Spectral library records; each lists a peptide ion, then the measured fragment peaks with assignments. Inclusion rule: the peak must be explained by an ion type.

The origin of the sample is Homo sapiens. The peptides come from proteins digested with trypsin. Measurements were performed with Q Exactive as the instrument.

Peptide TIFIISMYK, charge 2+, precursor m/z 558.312
104.053 <6> [Imm-M]
120.081 <19> [Imm-F]
129.102 <10> [y(1)-H2O]
130.086 <3> [y(1)-NH3]
136.076 <12> [Imm-Y]
147.113 <7> [y(1)]
173.129 <4> [int IS-CO]
187.144 <100> [a(2)]
197.129 <1> [b(2)-H2O]
201.124 <4> [int IS]
215.139 <18> [b(2)]
219.080 <3> [int SM]
233.164 <14> [int IF-CO]
261.160 <8> [int IF]
292.165 <1> [y(2)-H2O]
310.175 <8> [y(2)]
362.206 <3> [b(3)]
374.243 <2> [int IFI]
441.218 <6> [y(3)]
461.275 <3> [int FIIS]
528.248 <13> [y(4)]
641.332 <16> [y(5)]
754.418 <9> [y(6)]
901.484 <28> [y(7)]
Probability correct: 0.99